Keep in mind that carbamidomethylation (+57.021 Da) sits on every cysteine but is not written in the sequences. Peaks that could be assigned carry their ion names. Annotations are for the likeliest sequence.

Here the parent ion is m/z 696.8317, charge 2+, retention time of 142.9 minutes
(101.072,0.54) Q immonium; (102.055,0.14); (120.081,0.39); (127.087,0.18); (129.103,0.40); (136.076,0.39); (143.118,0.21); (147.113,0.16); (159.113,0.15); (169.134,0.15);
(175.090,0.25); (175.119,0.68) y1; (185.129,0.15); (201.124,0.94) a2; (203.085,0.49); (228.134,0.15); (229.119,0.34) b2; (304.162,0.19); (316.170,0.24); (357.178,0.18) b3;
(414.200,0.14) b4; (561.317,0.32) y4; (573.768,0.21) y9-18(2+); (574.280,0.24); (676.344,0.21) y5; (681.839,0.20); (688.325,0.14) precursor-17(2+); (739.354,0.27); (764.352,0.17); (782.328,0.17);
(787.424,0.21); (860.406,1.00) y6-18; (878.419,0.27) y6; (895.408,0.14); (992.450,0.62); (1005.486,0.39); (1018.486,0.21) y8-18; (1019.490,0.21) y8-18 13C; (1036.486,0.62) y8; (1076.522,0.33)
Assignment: DLQGTW(ox)DWTVR
Match probability: 0.90
Modified residues: oxidation on W6 | Error: +1.3 ppm | Share of listed intensity explained: 49% | Backbone bonds with an ion: 7 of 10 | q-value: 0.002 | Precursor neutral mass: 1391.649 Da | Order not fixed by the main ion series: D1-L2, W8-V10

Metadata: Recorded for this sample: organism: Synechococcus; treatment: cyanophage infection. Enzyme: trypsin. Acquisition: HCD on Q Exactive.